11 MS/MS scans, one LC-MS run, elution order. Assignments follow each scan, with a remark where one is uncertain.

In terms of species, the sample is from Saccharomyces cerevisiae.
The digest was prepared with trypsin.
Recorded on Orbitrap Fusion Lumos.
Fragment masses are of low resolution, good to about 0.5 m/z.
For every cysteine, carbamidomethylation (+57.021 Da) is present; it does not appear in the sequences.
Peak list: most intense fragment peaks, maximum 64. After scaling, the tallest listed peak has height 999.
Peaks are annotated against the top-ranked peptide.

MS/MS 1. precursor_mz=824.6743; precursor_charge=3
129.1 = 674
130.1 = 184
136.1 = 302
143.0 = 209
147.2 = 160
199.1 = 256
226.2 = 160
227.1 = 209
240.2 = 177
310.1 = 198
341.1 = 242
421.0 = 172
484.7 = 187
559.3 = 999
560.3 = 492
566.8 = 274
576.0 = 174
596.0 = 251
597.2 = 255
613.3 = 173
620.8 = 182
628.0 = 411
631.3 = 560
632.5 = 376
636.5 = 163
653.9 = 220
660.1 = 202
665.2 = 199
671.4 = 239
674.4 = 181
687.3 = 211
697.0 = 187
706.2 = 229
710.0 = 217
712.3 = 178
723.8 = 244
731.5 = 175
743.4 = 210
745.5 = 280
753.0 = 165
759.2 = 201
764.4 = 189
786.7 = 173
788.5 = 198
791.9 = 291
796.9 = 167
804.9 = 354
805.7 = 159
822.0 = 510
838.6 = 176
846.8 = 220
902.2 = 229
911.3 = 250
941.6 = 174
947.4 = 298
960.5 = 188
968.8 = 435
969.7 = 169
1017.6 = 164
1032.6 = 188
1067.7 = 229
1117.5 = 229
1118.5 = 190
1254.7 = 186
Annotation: 147.2 = y1+ | 631.3 = y5+ | 759.2 = y6+ | 1117.5 = y9+ | 559.3 = y9++ | 1254.7 = y10+ | 628.0 = y10++ | 968.8 = y16++ | 1017.6 = y17++ | 143.0 = b2+ | 665.2 = b6+ | 129.1 = y1-H2O+ | 613.3 = y5-H2O+ | 804.9 = y14-H3PO4++ | 341.1 = b4-H3PO4+ | 421.0 = b4-H2O+ | 1118.5 = y9+ 13C
Best match: AADT(+79.97)PETS(+79.97)DAVHTEQKPEEEK (probable); AADT(+79.97)PET(+79.97)SDAVHTEQKPEEEK (outside chance)
Chemical formula: C95H152N26O47P2; Bonds covered: 9 of 20

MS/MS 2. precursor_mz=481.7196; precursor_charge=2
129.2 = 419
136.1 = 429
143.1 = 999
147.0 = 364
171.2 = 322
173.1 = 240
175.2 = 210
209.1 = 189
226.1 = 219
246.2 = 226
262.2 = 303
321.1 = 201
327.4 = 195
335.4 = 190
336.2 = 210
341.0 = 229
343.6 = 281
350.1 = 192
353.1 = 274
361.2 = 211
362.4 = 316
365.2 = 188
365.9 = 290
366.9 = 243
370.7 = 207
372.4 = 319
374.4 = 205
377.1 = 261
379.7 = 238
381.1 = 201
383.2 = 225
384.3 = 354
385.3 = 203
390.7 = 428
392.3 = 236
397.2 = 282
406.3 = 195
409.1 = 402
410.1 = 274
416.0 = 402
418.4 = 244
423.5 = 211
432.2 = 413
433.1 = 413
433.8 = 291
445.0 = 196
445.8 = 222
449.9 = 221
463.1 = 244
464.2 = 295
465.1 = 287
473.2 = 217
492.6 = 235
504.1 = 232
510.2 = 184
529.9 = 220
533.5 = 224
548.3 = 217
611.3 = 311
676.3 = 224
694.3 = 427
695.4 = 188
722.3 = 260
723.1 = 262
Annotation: 147.0 = y1+ | 262.2 = y2+ | 409.1 = y3+ | 510.2 = y4+ | 611.3 = y5+ | 171.2 = b2+ | 129.2 = y1-H2O+ | 694.3 = y6-H3PO4+ | 143.1 = a2+ | 695.4 = y6-H3PO4+ 13C
Best match: AVT(+79.97)TTFDK (probable)
Chemical formula: C39H64N9O17P; Bonds covered: 6 of 7

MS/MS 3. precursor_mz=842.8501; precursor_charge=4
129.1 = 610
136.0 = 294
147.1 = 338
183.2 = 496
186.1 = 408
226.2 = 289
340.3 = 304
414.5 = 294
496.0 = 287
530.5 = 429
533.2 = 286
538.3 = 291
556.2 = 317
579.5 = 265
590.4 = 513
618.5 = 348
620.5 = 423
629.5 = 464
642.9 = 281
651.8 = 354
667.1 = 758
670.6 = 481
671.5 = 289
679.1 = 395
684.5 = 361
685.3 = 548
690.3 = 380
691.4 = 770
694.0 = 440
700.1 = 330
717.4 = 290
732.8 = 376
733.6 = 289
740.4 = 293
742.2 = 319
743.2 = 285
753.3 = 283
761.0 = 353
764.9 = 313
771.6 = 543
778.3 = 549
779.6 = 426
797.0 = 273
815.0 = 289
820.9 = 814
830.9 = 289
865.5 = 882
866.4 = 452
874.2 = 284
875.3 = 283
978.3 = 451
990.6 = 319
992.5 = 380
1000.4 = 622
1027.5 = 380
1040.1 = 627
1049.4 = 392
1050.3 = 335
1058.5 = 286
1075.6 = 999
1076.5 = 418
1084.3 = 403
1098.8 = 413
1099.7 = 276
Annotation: 147.1 = y1+ | 533.2 = y5+ | 590.4 = y6+ | 691.4 = y7+ | 778.3 = y8+ | 865.5 = y9+ | 1075.6 = y11+ | 820.9 = y16++ | 556.2 = b4+ | 990.6 = b15++ | 129.1 = y1-H2O+ | 1058.5 = y11-NH3+ | 740.4 = b6-H3PO4+ | 414.5 = b7-H3PO4++ | 496.0 = b8-H3PO4++ | 579.5 = b9-H3PO4++ | 538.3 = b4-H2O+ or y11++ | 136.0 = imm Y | 866.4 = y9+ 13C | 1076.5 = y11+ 13C
Best match: DFRHS(+79.97)DSYS(+79.97)ENETNHTNVPISSTGGTNNK (outside chance); DFRHSDS(+79.97)YS(+79.97)ENETNHTNVPISSTGGTNNK (outside chance); DFRHS(+79.97)DS(+79.97)YSENETNHTNVPISSTGGTNNK (outside chance); DFRHS(+79.97)DSY(+79.97)SENETNHTNVPISSTGGTNNK (outside chance)

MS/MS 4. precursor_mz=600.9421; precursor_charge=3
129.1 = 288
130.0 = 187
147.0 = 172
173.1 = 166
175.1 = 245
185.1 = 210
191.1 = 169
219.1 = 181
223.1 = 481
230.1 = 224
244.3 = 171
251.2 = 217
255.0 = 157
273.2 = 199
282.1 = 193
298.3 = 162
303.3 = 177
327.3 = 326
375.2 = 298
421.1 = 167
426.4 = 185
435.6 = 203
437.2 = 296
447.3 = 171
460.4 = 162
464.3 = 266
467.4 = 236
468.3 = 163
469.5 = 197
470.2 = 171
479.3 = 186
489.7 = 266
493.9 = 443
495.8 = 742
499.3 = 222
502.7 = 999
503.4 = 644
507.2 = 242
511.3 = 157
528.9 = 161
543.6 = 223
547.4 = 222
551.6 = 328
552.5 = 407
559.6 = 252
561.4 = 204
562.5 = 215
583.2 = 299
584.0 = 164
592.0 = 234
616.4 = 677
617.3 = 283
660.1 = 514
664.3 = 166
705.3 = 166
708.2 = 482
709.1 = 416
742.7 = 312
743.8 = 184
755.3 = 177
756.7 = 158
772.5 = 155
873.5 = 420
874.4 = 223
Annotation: 175.1 = y1+ | 467.4 = y8++ | 502.7 = y9++ | 559.6 = y10++ | 616.4 = y11++ | 660.1 = y12++ | 708.2 = y13++ | 219.1 = b2+ | 191.1 = a2+
Best match: SMS(+79.97)PSNIASGEDRITR (probable)
Chemical formula: C68H118N23O30PS; Bonds covered: 8 of 15

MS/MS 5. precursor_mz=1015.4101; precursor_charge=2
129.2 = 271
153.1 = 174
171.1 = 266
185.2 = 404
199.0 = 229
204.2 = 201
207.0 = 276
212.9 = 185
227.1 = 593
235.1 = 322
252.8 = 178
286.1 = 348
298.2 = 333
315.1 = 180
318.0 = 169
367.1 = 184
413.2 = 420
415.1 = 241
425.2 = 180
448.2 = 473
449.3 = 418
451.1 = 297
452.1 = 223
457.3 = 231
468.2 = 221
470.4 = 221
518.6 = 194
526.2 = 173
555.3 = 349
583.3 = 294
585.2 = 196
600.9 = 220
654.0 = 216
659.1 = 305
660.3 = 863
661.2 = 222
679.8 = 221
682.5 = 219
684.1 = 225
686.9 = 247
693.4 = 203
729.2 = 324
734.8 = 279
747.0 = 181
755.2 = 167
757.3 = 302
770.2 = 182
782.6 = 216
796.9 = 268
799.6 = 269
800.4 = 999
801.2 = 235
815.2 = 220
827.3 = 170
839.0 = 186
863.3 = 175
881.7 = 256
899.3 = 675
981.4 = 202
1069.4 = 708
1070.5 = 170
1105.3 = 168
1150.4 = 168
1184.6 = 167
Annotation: 204.2 = y2+ | 448.2 = y4+ | 660.3 = y6+ | 827.3 = y7+ | 235.1 = b2+ | 451.1 = b4+ | 863.3 = b8+ | 129.2 = y1-H2O+ | 315.1 = y3-H2O+ | 729.2 = y7-H3PO4+ | 800.4 = y8-H3PO4+ | 899.3 = y9-H3PO4+ | 1069.4 = y11-H3PO4+ | 1150.4 = y11-NH3+ | 1184.6 = y12-H3PO4+ | 318.0 = b3-H2O+ | 207.0 = a2+ | 661.2 = y6+ 13C | 801.2 = y8-H3PO4+ 13C | 1070.5 = y11-H3PO4+ 13C
Best match: M(+15.99)STDPEADGIVAS(+79.97)PDDEGK (secure)
Chemical formula: C78H125N20O39PS; Bonds covered: 7 of 18

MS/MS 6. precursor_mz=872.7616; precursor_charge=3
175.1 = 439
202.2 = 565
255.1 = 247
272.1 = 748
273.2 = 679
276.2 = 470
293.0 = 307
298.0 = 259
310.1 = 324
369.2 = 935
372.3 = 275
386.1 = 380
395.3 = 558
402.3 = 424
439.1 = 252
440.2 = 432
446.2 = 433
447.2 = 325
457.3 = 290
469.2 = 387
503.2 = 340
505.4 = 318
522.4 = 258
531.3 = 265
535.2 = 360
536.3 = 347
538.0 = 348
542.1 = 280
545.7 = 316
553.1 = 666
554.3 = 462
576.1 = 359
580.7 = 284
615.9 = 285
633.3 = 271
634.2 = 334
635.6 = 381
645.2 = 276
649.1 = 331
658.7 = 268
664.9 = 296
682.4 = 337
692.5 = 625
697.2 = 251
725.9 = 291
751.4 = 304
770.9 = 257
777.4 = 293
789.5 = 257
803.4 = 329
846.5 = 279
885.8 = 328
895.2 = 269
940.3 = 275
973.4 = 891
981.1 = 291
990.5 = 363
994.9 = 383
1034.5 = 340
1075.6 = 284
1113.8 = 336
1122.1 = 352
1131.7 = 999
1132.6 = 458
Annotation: 175.1 = y1+ | 272.1 = y2+ | 369.2 = y3+ | 692.5 = y6+ | 789.5 = y7+ | 846.5 = y8+ | 1034.5 = y10+ | 1131.7 = y11+ | 973.4 = y18++ | 276.2 = b2+ | 503.2 = b4+ | 885.8 = b16++ | 255.1 = y2-NH3+ | 1075.6 = b21-H3PO4++ | 1132.6 = y11+ 13C
Best match: M(+15.99)QNIAPSRSSEST(+79.97)PTSGPPLLPPR (outside chance); M(+15.99)QNIAPSRS(+79.97)SESTPTSGPPLLPPR (outside chance); M(+15.99)QNIAPSRSS(+79.97)ESTPTSGPPLLPPR (outside chance); M(+15.99)QNIAPSRSSES(+79.97)TPTSGPPLLPPR (outside chance)

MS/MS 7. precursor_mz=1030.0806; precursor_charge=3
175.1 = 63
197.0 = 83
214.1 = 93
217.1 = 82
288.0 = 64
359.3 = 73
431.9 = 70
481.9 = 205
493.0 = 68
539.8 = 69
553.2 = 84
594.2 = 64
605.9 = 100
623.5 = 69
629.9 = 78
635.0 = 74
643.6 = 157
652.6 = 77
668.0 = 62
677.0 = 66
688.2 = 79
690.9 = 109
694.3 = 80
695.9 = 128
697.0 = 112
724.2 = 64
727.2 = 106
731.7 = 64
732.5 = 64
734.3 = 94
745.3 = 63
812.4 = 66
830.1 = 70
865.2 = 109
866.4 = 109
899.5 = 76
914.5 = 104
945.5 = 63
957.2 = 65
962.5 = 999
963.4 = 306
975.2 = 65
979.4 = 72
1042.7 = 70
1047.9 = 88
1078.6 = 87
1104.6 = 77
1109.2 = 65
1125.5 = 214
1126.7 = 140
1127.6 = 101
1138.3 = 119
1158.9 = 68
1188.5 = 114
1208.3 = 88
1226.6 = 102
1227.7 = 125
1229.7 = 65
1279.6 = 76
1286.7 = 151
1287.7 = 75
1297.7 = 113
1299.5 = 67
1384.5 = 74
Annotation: 175.1 = y1+ | 288.0 = y2+ | 359.3 = y3+ | 734.3 = y6+ | 865.2 = y7+ | 962.5 = y8+ | 481.9 = y8++ | 1125.5 = y9+ | 1226.6 = y10+ | 1297.7 = y11+ | 1384.5 = y12+ | 688.2 = b5+ | 745.3 = b12++ | 945.5 = y8-NH3+ | 1279.6 = y11-H2O+ | 217.1 = b2-H3PO4+ | 727.2 = b6-H3PO4+ | 975.2 = b8-H3PO4+ | 553.2 = b9-H3PO4++ | 731.7 = b13-H3PO4++ | 963.4 = y8+ 13C | 1126.7 = y9+ 13C
Best match: M(+15.99)S(+79.97)DEEHTFETADAGSSATYPMQCSALR (favoured); M(+15.99)SDEEHT(+79.97)FETADAGSSATYPMQCSALR (outside chance)

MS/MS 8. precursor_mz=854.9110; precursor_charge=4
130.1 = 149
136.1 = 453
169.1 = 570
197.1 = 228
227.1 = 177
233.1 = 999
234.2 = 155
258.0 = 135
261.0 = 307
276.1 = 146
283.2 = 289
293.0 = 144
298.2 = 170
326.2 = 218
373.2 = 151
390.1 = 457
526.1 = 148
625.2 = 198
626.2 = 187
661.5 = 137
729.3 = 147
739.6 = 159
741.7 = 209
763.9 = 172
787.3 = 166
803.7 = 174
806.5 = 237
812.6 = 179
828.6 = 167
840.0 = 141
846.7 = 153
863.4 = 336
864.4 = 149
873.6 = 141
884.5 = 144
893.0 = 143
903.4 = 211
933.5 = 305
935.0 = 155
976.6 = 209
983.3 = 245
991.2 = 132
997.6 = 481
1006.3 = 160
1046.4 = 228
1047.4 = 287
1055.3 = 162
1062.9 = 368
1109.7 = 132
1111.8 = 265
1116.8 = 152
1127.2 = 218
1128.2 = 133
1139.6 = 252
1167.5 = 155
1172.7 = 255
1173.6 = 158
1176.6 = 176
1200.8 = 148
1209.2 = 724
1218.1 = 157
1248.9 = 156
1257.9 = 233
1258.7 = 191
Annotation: 276.1 = y2+ | 806.5 = y7+ | 863.4 = y8+ | 976.6 = y9+ | 1172.7 = y11+ | 812.6 = y14++ | 933.5 = y16++ | 991.2 = y17++ | 1055.3 = y18++ | 1111.8 = y19++ | 741.7 = y19+++ | 1257.9 = y21++ | 261.0 = b2+ | 903.4 = b8+ | 130.1 = y1-NH3+ | 884.5 = y16-H3PO4++ | 1006.3 = y18-H3PO4++ | 1062.9 = y19-H3PO4++ | 1127.2 = y20-H3PO4++ | 787.3 = b7-NH3+ | 233.1 = a2+ | 390.1 = y3+ or b3+ | 136.1 = imm Y | 864.4 = y8+ 13C | 1173.6 = y11+ 13C
Best match: M(+15.99)LEEGNNVYEIQDLEKRS(+79.97)PVIGSSLENEK (secure)
Chemical formula: C141H231N38O56PS; Bonds covered: 12 of 28

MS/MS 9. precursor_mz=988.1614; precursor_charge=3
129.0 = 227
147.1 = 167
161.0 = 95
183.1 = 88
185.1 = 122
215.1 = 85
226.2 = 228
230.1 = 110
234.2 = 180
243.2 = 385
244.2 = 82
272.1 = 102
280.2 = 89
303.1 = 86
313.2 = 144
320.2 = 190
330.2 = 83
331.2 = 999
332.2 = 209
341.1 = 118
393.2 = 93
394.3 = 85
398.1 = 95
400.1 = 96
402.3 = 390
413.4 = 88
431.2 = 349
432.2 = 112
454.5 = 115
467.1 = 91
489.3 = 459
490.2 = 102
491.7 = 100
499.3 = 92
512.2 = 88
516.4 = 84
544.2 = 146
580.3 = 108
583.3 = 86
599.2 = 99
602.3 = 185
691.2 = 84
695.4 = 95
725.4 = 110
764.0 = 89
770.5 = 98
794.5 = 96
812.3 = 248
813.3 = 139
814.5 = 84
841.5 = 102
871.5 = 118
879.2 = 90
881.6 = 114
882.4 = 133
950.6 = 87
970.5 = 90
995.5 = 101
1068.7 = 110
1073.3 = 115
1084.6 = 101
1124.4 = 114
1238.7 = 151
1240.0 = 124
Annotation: 147.1 = y1+ | 234.2 = y2+ | 331.2 = y3+ | 402.3 = y4+ | 489.3 = y5+ | 602.3 = y6+ | 812.3 = y8+ | 725.4 = y13++ | 303.1 = b3+ | 431.2 = b4+ | 544.2 = b5+ | 313.2 = y3-H2O+ | 794.5 = y8-H2O+ | 995.5 = y10-H3PO4+ | 882.4 = b9-NH3+ | 161.0 = a2+ | 1238.7 = y12-H3PO4+ or b12-NH3+ | 432.2 = b4+ 13C | 490.2 = y5+ 13C | 813.3 = y8+ 13C
Best match: TSNQIALGNDKIEEINENS(+79.97)PLLSAPSK (secure)
Chemical formula: C122H205N34O49P; Bonds covered: 11 of 26

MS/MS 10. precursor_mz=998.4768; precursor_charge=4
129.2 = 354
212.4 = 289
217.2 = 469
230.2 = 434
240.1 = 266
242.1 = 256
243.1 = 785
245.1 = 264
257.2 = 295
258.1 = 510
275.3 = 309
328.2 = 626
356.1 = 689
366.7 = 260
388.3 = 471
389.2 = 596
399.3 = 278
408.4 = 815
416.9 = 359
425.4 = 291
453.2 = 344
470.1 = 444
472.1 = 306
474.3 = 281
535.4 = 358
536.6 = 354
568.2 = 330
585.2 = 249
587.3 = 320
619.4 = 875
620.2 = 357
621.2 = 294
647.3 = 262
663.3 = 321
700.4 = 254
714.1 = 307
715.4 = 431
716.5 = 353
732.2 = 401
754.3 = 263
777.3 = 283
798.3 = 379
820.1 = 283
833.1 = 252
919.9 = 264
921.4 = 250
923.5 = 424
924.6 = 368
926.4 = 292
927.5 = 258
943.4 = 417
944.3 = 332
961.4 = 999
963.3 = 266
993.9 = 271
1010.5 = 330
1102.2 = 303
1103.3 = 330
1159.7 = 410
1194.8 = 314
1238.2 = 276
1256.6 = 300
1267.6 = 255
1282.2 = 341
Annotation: 275.3 = y2+ | 388.3 = y3+ | 535.4 = y4+ | 663.3 = y5+ | 923.5 = y7+ | 1010.5 = y8+ | 1267.6 = y10+ | 1102.2 = y18++ | 1238.2 = y21++ | 258.1 = b2+ | 585.2 = b5+ | 732.2 = b6+ | 366.7 = b6++ | 961.4 = b8+ | 129.2 = y1-H2O+ | 257.2 = y2-H2O+ | 240.1 = b2-H2O+ | 356.1 = b3-NH3+ | 568.2 = b5-NH3+ | 943.4 = b8-H2O+ | 230.2 = a2+ | 1194.8 = y20++ or b21++
Best match: QEDDPFTQLINQSSANTQNQQAHQQESPYQFLQK (probable)
Chemical formula: C170H256N50O62; Bonds covered: 13 of 33

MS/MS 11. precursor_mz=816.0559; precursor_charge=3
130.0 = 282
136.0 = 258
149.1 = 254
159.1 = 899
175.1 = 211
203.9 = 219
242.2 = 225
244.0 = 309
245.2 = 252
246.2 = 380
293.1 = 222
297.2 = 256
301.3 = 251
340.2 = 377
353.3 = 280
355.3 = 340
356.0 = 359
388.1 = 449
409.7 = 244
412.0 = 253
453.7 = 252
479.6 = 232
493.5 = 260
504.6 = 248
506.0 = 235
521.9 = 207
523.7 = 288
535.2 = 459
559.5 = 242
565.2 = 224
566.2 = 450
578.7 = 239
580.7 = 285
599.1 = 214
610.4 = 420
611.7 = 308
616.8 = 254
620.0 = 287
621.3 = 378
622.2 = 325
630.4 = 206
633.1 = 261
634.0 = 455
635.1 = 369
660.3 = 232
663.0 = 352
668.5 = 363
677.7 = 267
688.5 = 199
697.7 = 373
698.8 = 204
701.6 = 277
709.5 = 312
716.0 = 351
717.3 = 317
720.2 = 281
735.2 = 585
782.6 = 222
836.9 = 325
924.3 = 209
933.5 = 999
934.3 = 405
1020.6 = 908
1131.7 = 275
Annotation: 244.0 = y2+ | 301.3 = y3+ | 388.1 = y4+ | 535.2 = y5+ | 735.2 = y7+ | 933.5 = y9+ | 1020.6 = y10+ | 621.3 = b6+ | 130.0 = y1-NH3+ | 136.0 = imm Y | 159.1 = imm W | 934.3 = y9+ 13C
Best match: TSPS(+79.97)PAQLYSWQSPTLSFSGPK (uncertain); TS(+79.97)PSPAQLYSWQSPTLSFSGPK (outside chance); TSPSPAQLYS(+79.97)WQSPTLSFSGPK (outside chance); TSPSPAQLY(+79.97)SWQSPTLSFSGPK (outside chance)